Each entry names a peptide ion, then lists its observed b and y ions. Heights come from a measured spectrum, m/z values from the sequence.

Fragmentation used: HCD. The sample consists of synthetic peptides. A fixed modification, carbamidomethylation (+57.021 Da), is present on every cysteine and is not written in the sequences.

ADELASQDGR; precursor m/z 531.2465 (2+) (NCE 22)
175.12 1 y1
187.07 22 b2
232.14 7 y2
316.11 46 b3
317.15 2 y6++
347.17 11 y3
373.69 2 y7++
429.20 40 b4
438.21 16 y8++
475.23 14 y4
495.73 4 y9++
500.24 29 b5
562.26 85 y5
587.27 5 b6
633.30 100 y6
715.33 2 b7
746.38 31 y7
830.35 2 b8
875.42 9 y8

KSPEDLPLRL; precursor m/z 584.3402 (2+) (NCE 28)
132.10 4 y1
216.13 19 b2
442.23 4 b4
476.78 100 y8++
498.34 19 y4
518.79 5 b9++
520.29 23 y9++
557.26 6 b5
611.42 22 y5
726.45 15 y6
855.49 9 y7
952.55 78 y8
1039.58 34 y9

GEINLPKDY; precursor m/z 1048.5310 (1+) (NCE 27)
187.07 2 b2
300.16 6 b3
414.20 18 b4
425.20 5 y3
522.26 100 y4
527.28 13 b5
624.34 2 b6
635.34 11 y5
749.38 8 y6
862.47 5 y7
867.46 11 b8

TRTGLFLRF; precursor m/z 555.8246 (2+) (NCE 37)
166.09 73 y1
258.16 23 b2
265.16 7 b5++
322.19 9 y2
435.27 11 y3
473.29 48 b8++
505.30 7 y8++
529.31 45 b5
582.34 24 y4
676.38 80 b6
695.42 10 y5
752.45 44 y6
789.46 35 b7
853.49 100 y7

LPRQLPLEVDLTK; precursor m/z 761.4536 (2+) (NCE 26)
147.11 41 y1
211.14 3 b2
248.16 72 y2
361.24 58 y3
367.25 5 b3
474.29 20 b8++
476.27 29 y4
495.30 3 b4
523.82 14 b9++
575.34 32 y5
581.33 100 b10++
608.39 32 b5
637.88 25 b11++
656.39 21 y11++
688.40 19 b12++
704.38 11 y6
704.91 9 y12++
818.52 14 b7
914.52 29 y8
947.57 42 b8
1027.60 4 y9
1046.64 25 b9
1155.66 4 y10
1161.66 97 b10
1274.75 47 b11
1375.79 26 b12

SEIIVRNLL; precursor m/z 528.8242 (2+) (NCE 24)
132.10 45 y1
217.08 84 b2
245.19 20 y2
330.17 52 b3
359.23 14 y3
406.73 17 b7++
420.79 28 y7++
443.25 18 b4
463.28 27 b8++
515.33 29 y4
542.32 4 b5
614.40 77 y5
698.42 9 b6
727.48 100 y6
812.46 32 b7
840.57 76 y7
925.55 31 b8

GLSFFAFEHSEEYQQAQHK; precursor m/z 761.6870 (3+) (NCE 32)
147.11 29 y1
171.11 100 b2
258.14 60 b3
284.17 70 y2
412.23 14 y3
483.27 26 y4
611.33 12 y5
692.82 36 y11++
739.38 11 y6
757.34 15 y12++
772.84 4 b13++
830.87 24 y13++
866.39 60 y14++
902.45 55 y7
939.92 53 y15++
1013.46 19 y16++
1031.49 14 y8
1056.97 35 y17++
1068.97 6 b18++
1160.53 8 y9
1247.57 29 y10
1384.62 17 y11
1513.67 5 y12